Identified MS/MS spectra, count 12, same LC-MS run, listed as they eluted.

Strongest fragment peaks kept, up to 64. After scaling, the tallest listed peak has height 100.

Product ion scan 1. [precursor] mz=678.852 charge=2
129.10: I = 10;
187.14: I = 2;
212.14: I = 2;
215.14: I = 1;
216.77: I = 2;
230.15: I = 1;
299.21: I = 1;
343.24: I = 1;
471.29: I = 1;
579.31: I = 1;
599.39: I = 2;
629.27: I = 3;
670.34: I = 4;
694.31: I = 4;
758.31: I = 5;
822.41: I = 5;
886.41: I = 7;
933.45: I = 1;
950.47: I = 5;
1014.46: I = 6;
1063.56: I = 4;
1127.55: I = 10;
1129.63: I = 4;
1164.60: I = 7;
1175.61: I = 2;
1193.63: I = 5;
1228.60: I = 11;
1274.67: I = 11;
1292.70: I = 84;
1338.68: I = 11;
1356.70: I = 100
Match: KTIQKEGRM(ox)SY (confidence 99%)
Protein: Serine/threonine-protein phosphatase 2A regulatory subunit B'' subunit alpha (PPP2R3A, Q06190)
Protein's organism: Homo sapiens
Order not shown by the fragments: G7-S10
Annotation: {"629.27": "y5", "758.31": "y6", "886.41": "y7", "1014.46": "y8", "1127.55": "y9", "1228.60": "y10", "230.15": "b2", "343.24": "b3", "471.29": "b4", "599.39": "b5", "1175.61": "b10", "694.31": "y6-CH4SO", "822.41": "y7-CH4SO", "950.47": "y8-CH4SO", "1063.56": "y9-CH4SO", "1164.60": "y10-CH4SO", "212.14": "b2-H2O", "579.31": "b10-H2O^2", "670.34": "precursor-NH3^2", "1356.70": "precursor"}

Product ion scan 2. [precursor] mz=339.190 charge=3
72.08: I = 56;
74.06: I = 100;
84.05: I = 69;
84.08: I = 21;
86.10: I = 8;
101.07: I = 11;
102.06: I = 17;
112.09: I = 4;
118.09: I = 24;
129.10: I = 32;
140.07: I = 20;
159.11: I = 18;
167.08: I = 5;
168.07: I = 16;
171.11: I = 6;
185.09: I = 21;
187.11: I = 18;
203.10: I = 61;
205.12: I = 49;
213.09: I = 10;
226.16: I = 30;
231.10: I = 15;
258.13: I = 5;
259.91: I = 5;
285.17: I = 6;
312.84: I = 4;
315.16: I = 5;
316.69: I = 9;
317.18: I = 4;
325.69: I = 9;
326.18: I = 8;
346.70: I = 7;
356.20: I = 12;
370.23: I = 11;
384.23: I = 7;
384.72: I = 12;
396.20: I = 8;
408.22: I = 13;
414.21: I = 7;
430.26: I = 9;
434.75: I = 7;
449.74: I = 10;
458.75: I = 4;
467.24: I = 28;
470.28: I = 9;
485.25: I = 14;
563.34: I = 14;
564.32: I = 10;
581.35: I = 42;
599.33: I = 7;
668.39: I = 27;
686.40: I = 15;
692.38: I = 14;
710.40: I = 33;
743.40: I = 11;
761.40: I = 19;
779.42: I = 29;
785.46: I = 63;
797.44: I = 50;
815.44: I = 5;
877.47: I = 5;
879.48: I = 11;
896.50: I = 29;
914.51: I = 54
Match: TEQRAPKSV (confidence 99%)
Protein: Unconventional myosin-VI (MYO6, Q9UM54)
Protein's organism: Homo sapiens
Order not shown by the fragments: Q3-R4, P6-K7
Annotation: {"118.09": "y1", "205.12": "y2", "430.26": "y4", "785.46": "y7", "914.51": "y8", "231.10": "b2", "258.13": "b4^2", "449.74": "b8^2", "187.11": "y2-H2O", "384.23": "y7-H2O^2", "384.72": "y7-NH3^2", "896.50": "y8-H2O", "213.09": "b2-H2O", "74.06": "a1", "203.10": "a2", "226.16": "int. PK", "285.17": "int. QR", "356.20": "int. QRA", "396.20": "int. EQR-H2O", "414.21": "int. EQR", "485.25": "int. EQRA", "72.08": "Imm-V", "84.05": "Imm-E-H2O", "84.08": "Imm-K-NH3", "101.07": "Imm-Q", "102.06": "Imm-E", "112.09": "Imm-R-NH3"}

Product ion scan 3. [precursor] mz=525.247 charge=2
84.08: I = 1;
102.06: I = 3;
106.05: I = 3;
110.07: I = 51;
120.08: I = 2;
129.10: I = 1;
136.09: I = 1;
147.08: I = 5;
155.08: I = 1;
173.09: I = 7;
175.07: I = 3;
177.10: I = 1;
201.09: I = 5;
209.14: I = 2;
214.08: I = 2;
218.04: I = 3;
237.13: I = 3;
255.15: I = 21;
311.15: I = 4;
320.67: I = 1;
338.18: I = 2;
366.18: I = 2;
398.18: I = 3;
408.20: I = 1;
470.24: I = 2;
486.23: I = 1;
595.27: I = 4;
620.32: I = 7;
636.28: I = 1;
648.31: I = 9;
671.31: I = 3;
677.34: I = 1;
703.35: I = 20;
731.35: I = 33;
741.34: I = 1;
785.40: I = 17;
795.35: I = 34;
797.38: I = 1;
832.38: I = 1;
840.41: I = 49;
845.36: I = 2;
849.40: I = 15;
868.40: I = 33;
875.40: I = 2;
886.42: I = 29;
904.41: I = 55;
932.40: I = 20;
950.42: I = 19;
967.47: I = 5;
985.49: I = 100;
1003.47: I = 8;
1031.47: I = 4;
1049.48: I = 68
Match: AEGRSFM(ox)HV (confidence 99%)
Protein: Dual specificity protein phosphatase 3 (DUSP3, P51452)
Protein's organism: Homo sapiens
Order not shown by the fragments: A1-E2, G3-R4, S5-F6
Annotation: {"255.15": "y2", "636.28": "y5", "849.40": "y7", "201.09": "b2", "648.31": "b6", "795.35": "b7", "398.18": "b7^2", "932.40": "b8", "237.13": "y2-H2O", "338.18": "y3-CH4SO", "785.40": "y7-CH4SO", "832.38": "y7-NH3", "731.35": "b7-CH4SO", "868.40": "b8-CH4SO", "173.09": "a2", "620.32": "a6", "904.41": "a8", "1049.48": "precursor", "102.06": "Imm-E", "110.07": "Imm-H", "120.08": "Imm-F"}

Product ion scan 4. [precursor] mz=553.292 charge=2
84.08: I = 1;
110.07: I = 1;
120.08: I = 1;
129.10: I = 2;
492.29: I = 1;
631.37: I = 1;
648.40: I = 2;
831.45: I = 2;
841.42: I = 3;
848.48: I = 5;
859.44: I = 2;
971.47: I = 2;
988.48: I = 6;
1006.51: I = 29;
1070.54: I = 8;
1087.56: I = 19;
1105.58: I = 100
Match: QEAERARFV (confidence 90%)
Protein: Prohibitin 1 (PHB1, P35232)
Protein's organism: Homo sapiens
Order not shown by the fragments: Q1-E2, A3-E4, A6-R7
Annotation: {"492.29": "y4", "648.40": "y5", "848.48": "y7", "841.42": "b7", "988.48": "b8", "631.37": "y5-NH3", "831.45": "y7-NH3", "971.47": "b8-NH3", "1105.58": "precursor", "120.08": "Imm-F"}

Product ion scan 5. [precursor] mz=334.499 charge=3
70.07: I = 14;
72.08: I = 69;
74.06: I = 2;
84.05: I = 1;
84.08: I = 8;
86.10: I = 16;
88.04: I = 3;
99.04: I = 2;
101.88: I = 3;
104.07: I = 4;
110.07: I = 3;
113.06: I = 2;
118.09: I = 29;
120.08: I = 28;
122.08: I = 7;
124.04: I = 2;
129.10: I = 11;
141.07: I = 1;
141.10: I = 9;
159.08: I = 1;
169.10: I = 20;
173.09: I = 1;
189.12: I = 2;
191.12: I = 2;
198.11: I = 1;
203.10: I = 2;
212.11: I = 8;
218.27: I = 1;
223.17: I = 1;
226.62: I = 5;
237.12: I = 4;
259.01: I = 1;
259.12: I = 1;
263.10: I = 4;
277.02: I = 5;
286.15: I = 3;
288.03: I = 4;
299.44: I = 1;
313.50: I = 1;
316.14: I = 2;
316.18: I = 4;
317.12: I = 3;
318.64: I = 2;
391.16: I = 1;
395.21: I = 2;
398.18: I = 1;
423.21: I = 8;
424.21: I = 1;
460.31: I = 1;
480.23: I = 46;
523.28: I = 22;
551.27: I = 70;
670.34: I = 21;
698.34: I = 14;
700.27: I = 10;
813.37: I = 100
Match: REHGAFDAV (confidence 99%)
Protein: C-1-tetrahydrofolate synthase, cytoplasmic (MTHFD1, P11586)
Protein's organism: Homo sapiens
Order not shown by the fragments: R1-E2
Annotation: {"118.09": "y1", "189.12": "y2", "286.15": "b2", "423.21": "b3", "212.11": "b3^2", "480.23": "b4", "551.27": "b5", "698.34": "b6", "813.37": "b7", "203.10": "b3-H2O^2", "395.21": "a3", "523.28": "a5", "670.34": "a6", "263.10": "int. FD", "391.16": "int. GAFD", "72.08": "Imm-V", "84.05": "Imm-E-H2O", "88.04": "Imm-D", "110.07": "Imm-H", "120.08": "Imm-F"}

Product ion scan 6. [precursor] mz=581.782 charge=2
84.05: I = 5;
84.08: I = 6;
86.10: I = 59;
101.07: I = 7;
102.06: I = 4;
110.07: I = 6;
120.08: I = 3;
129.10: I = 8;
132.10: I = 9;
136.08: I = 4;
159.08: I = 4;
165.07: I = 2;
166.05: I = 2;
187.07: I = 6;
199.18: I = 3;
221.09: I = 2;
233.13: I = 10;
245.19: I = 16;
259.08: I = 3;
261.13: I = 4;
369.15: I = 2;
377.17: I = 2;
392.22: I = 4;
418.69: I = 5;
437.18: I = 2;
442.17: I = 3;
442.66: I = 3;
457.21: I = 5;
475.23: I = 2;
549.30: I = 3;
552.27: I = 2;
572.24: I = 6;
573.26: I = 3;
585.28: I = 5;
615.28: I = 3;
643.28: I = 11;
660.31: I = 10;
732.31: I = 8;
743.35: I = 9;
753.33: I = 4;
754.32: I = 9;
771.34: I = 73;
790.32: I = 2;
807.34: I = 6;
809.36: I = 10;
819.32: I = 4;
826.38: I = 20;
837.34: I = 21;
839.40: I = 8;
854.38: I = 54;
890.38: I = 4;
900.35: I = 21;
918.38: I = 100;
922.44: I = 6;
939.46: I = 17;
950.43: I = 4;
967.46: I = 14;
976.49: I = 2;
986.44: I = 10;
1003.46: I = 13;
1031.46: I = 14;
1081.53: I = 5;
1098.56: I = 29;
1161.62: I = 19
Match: GENRDAQM(ox)LI (confidence 99%)
Protein: Transcription elongation factor SPT6 (SUPT6H, Q7KZ85)
Protein's organism: Homo sapiens
Order not shown by the fragments: G1-E2, N3-R4
Annotation: {"132.10": "y1", "245.19": "y2", "392.22": "y3", "976.49": "y8", "187.07": "b2", "457.21": "b4", "572.24": "b5", "643.28": "b6", "771.34": "b7", "918.38": "b8", "1031.46": "b9", "753.33": "b7-H2O", "754.32": "b7-NH3", "377.17": "b7-H2O^2", "854.38": "b8-CH4SO", "967.46": "b9-CH4SO", "159.08": "a2", "743.35": "a7", "890.38": "a8", "1003.46": "a9", "233.13": "int. M(ox)L-CO", "261.13": "int. M(ox)L", "84.05": "Imm-E-H2O", "86.10": "Imm-L/I", "101.07": "Imm-Q", "102.06": "Imm-E"}

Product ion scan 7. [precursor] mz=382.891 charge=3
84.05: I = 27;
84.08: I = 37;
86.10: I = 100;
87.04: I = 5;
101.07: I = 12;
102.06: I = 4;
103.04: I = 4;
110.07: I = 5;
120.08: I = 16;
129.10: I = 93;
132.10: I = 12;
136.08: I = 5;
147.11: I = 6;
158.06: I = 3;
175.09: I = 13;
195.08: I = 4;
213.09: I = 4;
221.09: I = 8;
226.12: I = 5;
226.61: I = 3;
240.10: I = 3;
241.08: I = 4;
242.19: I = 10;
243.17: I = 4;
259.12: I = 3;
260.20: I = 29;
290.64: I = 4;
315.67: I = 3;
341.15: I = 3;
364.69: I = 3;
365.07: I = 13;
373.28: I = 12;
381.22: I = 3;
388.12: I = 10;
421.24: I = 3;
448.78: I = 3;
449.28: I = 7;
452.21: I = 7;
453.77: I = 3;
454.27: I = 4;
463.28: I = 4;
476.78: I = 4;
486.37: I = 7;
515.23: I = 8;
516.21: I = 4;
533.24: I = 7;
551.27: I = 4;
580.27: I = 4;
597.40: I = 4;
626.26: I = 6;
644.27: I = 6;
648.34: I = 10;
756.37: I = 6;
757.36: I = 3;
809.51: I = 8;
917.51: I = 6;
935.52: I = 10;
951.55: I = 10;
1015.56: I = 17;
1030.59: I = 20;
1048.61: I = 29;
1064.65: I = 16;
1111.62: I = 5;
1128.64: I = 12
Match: QEM(ox)KQIIKI (confidence 99%)
Protein: RuvB-like 1 (RUVBL1, Q9Y265)
Protein's organism: Homo sapiens
Order not shown by the fragments: Q1-K4
Annotation: {"132.10": "y1", "260.20": "y2", "373.28": "y3", "486.37": "y4", "533.24": "b4", "1015.56": "b8", "242.19": "y2-H2O", "243.17": "y2-NH3", "597.40": "y5-NH3", "240.10": "b2-H2O", "241.08": "b2-NH3", "341.15": "b3-CH4SO", "388.12": "b3-NH3", "515.23": "b4-H2O", "516.21": "b4-NH3", "644.27": "b5-NH3", "756.37": "b6-H2O", "757.36": "b6-NH3", "101.07": "a1", "84.05": "Imm-E-H2O", "84.08": "Imm-K-NH3", "86.10": "Imm-L/I", "102.06": "Imm-E"}

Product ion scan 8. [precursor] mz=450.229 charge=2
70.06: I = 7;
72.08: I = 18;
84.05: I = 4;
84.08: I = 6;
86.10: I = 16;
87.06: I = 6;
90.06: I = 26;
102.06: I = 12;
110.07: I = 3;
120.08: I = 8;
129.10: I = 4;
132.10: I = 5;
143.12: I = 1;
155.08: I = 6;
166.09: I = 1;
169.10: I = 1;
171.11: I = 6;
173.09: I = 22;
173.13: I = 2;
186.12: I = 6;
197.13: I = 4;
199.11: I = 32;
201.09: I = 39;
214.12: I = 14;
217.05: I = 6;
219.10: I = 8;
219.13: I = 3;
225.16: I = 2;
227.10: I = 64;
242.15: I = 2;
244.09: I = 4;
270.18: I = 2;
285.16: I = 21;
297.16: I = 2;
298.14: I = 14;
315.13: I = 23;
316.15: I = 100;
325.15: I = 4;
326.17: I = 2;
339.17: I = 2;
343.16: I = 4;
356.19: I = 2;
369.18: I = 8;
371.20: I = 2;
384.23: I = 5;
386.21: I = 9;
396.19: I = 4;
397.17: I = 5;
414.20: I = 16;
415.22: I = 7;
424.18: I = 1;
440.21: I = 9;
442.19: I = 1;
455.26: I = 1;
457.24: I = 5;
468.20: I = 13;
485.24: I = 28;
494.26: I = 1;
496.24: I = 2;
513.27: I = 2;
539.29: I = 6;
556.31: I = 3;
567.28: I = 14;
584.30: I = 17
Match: AENVAVPEA (confidence 99%)
Protein: Eukaryotic translation initiation factor 3 subunit B (EIF3B, P55884)
Protein's organism: Homo sapiens
Order not shown by the fragments: A1-E2
Annotation: {"90.06": "y1", "219.10": "y2", "316.15": "y3", "415.22": "y4", "201.09": "b2", "315.13": "b3", "414.20": "b4", "485.24": "b5", "584.30": "b6", "298.14": "y3-H2O", "396.19": "b4-H2O", "397.17": "b4-NH3", "468.20": "b5-NH3", "567.28": "b6-NH3", "173.09": "a2", "457.24": "a5", "556.31": "a6", "143.12": "int. VA-CO", "171.11": "int. VA", "186.12": "int. NV-CO", "197.13": "int. VP", "199.11": "int. PE-CO", "214.12": "int. NV", "227.10": "int. PE", "244.09": "int. EN", "270.18": "int. VAV", "285.16": "int. NVA", "325.15": "int. ENV-H2O", "326.17": "int. VPE", "343.16": "int. ENV", "384.23": "int. NVAV", "72.08": "Imm-V", "84.05": "Imm-E-H2O", "87.06": "Imm-N", "102.06": "Imm-E"}

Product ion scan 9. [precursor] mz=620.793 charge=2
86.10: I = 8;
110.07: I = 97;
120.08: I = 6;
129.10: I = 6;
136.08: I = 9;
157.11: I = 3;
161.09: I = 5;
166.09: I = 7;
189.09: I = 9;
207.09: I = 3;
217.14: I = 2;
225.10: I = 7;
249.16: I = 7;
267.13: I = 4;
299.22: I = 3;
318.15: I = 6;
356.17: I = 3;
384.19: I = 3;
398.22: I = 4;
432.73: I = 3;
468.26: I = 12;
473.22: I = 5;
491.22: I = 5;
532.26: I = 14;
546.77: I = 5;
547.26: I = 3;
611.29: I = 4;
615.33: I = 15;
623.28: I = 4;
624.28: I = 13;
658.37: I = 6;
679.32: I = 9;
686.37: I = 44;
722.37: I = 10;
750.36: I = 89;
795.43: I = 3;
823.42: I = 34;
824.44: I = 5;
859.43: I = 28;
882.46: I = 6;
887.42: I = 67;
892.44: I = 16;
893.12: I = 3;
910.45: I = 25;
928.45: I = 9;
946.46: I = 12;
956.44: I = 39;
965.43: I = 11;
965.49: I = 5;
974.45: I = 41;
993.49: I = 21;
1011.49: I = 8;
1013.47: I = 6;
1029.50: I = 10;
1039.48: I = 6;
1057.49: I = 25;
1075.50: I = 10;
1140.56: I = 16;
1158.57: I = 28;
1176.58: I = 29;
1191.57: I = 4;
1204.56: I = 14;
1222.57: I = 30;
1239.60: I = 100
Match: RM(ox)IDFAHSTF (confidence 99%)
Protein: Inositol hexakisphosphate kinase 1 (IP6K1, Q92551)
Protein's organism: Homo sapiens
Order not shown by the fragments: R1-D4
Annotation: {"166.09": "y1", "267.13": "y2", "491.22": "y4", "532.26": "b4", "679.32": "b5", "750.36": "b6", "887.42": "b7", "974.45": "b8", "1075.50": "b9", "473.22": "y4-H2O", "468.26": "b4-CH4SO", "615.33": "b5-CH4SO", "686.37": "b6-CH4SO", "823.42": "b7-CH4SO", "956.44": "b8-H2O", "1057.49": "b9-H2O", "859.43": "a7", "946.46": "a8", "161.09": "int. ST-CO", "189.09": "int. ST", "207.09": "int. HS-H2O", "225.10": "int. HS", "356.17": "int. FAH", "86.10": "Imm-L/I", "110.07": "Imm-H", "120.08": "Imm-F"}

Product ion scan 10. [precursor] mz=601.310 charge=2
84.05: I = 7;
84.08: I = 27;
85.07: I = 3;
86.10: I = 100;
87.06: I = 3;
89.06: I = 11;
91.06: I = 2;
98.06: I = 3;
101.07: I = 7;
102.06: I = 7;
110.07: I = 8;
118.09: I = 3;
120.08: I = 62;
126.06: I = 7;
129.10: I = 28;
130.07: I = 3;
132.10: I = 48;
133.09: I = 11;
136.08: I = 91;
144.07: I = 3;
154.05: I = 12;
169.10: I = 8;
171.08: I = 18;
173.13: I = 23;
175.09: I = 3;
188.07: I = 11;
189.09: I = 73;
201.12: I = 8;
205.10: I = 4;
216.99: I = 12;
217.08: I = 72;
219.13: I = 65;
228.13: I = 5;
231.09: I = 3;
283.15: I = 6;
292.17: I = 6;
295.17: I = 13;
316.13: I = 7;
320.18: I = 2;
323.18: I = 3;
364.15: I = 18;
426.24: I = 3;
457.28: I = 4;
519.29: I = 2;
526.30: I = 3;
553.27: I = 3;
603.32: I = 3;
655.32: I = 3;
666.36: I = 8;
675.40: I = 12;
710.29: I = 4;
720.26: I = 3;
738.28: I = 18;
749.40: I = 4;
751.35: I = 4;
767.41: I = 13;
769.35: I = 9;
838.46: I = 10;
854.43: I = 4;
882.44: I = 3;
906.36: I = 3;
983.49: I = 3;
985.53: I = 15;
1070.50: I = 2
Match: SEFYKNLTSI (confidence 99%)
Protein: Ubiquitin-protein ligase E3B (UBE3B, Q7Z3V4)
Protein's organism: Homo sapiens
Order not shown by the fragments: S1-E2
Annotation: {"132.10": "y1", "219.13": "y2", "320.18": "y3", "675.40": "y6", "838.46": "y7", "985.53": "y8", "217.08": "b2", "364.15": "b3", "655.32": "b5", "769.35": "b6", "882.44": "b7", "983.49": "b8", "201.12": "y2-H2O", "751.35": "b6-H2O", "189.09": "a2", "228.13": "int. NL", "292.17": "int. YK", "457.28": "int. KNLT", "553.27": "int. FYKN", "84.05": "Imm-E-H2O", "84.08": "Imm-K-NH3", "86.10": "Imm-L/I", "87.06": "Imm-N", "102.06": "Imm-E", "120.08": "Imm-F", "136.08": "Imm-Y"}

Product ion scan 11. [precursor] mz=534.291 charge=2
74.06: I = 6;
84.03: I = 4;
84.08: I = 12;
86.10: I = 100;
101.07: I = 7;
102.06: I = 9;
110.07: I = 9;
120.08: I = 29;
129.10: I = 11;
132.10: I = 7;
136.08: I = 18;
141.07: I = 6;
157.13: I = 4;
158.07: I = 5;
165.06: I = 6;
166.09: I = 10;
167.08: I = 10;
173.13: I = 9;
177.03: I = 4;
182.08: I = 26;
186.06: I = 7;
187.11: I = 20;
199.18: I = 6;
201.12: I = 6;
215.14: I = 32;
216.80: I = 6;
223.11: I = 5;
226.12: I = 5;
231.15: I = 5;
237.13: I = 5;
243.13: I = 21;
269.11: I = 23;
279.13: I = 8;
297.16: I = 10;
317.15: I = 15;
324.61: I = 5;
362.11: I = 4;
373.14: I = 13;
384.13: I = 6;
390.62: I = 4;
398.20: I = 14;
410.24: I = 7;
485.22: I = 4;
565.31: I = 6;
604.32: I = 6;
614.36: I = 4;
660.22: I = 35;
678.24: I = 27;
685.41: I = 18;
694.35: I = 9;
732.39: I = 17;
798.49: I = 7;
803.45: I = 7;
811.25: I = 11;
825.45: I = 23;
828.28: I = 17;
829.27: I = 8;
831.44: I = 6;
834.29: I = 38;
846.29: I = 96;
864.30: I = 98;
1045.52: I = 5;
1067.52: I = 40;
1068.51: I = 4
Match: LESGGLLHEI (confidence 85%)
Protein: Membrane-associated progesterone receptor component 1 (PGRMC1, O00264)
Protein's organism: Homo sapiens
Order not shown by the fragments: L1-E2, S3-L7, H8-E9
Annotation: {"132.10": "y1", "398.20": "y3", "825.45": "y8", "243.13": "b2", "215.14": "a2", "86.10": "Imm-L/I", "102.06": "Imm-E", "110.07": "Imm-H"}

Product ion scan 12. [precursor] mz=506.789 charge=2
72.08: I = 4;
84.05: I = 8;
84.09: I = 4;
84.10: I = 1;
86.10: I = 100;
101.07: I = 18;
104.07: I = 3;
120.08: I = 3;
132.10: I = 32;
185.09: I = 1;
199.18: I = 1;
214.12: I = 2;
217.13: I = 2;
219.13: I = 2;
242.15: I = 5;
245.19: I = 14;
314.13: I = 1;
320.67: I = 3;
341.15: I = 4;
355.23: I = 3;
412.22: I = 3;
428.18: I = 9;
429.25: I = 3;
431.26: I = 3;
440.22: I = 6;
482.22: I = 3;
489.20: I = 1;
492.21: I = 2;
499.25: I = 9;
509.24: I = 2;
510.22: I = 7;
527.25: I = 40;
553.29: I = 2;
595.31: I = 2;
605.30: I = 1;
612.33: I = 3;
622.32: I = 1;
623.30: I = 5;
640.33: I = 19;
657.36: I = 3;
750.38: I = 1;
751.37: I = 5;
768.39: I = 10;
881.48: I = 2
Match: SPENVIQLL (confidence 99%)
Protein: Negative elongation factor C/D (NELFCD, Q8IXH7)
Protein's organism: Homo sapiens
Order not shown by the fragments: S1-P2
Annotation: {"132.10": "y1", "245.19": "y2", "185.09": "b2", "314.13": "b3", "428.18": "b4", "527.25": "b5", "640.33": "b6", "768.39": "b7", "881.48": "b8", "355.23": "y3-H2O", "509.24": "b5-H2O", "510.22": "b5-NH3", "622.32": "b6-H2O", "623.30": "b6-NH3", "750.38": "b7-H2O", "751.37": "b7-NH3", "499.25": "a5", "612.33": "a6", "214.12": "int. NV", "242.15": "int. IQ", "341.15": "int. PEN", "440.22": "int. PENV", "72.08": "Imm-V", "84.05": "Imm-E-H2O", "86.10": "Imm-L/I", "101.07": "Imm-Q"}

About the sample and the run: Sampled organism(s): Homo sapiens. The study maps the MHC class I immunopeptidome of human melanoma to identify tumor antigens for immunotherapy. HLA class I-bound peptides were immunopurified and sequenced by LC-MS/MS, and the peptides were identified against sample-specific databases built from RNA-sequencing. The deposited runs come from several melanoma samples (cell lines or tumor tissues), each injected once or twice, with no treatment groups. Protease treatment was omitted before the peptides were measured. The data come from orbitrap.